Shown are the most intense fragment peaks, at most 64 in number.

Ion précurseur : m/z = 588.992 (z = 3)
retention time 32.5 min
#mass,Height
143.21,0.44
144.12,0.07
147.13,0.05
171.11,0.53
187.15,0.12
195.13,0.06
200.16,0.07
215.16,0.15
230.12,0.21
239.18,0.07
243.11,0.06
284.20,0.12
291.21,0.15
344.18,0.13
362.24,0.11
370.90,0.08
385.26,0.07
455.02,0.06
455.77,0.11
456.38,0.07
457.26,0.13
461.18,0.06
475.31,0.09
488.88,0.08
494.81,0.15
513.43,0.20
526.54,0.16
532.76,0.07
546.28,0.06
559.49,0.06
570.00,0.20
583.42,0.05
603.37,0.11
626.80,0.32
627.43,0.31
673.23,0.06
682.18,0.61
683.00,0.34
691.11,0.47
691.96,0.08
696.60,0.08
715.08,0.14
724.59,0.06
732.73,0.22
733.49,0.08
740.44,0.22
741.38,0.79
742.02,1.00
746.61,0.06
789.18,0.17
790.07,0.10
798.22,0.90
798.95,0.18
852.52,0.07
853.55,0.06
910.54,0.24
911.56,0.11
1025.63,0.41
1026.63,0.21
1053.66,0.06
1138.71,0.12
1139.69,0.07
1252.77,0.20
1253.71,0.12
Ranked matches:
- AVITQNIDGLHQLAGSK | very strong, 99%
Mods: none; Calculated monoisotopic mass: 1763.9530 Da; Share of listed intensity explained: 56%; Bond coverage: 11 of 16; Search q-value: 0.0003; Protein match: NAD-dependent protein deacetylase (cobB, B8I377); Location: 99-115; Protein's organism: Ruminiclostridium cellulolyticum; Measured neutral mass: 1763.954 Da
Explained peaks: 143.21 a2, 147.13 y1, 171.11 b2, 284.20 b3, 291.21 y3, 344.18 y4-H2O, 362.24 y4, 385.26 b4, 455.77 y9²⁺, 475.31 y5, 494.81 y14³⁺, 570.00 y11²⁺, 603.37 y6, 626.80 y12²⁺, 627.43 b6, 691.11 y13²⁺, 740.44 y7 or b7, 741.38 y14²⁺, 789.18 y15-H2O²⁺, 798.22 y15²⁺, 910.54 y9, 911.56 y9 iso1, 1025.63 y10 or b10, 1138.71 y11, 1139.69 y11 iso1, 1252.77 y12, 1253.71 y12 iso1

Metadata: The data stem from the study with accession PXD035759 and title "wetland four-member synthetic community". Conditions of this sample: organism: Ruminiclostridium cellulolyticum + Desulfovibrio vulgaris + Methanospirillum hungatei + Methanosaeta concilii; strain: H10 + Hildenborough + JF-1 + GP6; material: cells (quad-culture cell pellet); medium: modified VM medium with 10 g/L cellulose. The protease used was trypsin. MS2 spectra: HCD, acquired on LTQ Orbitrap Elite. Fragment m/z values are accurate only to about 0.5.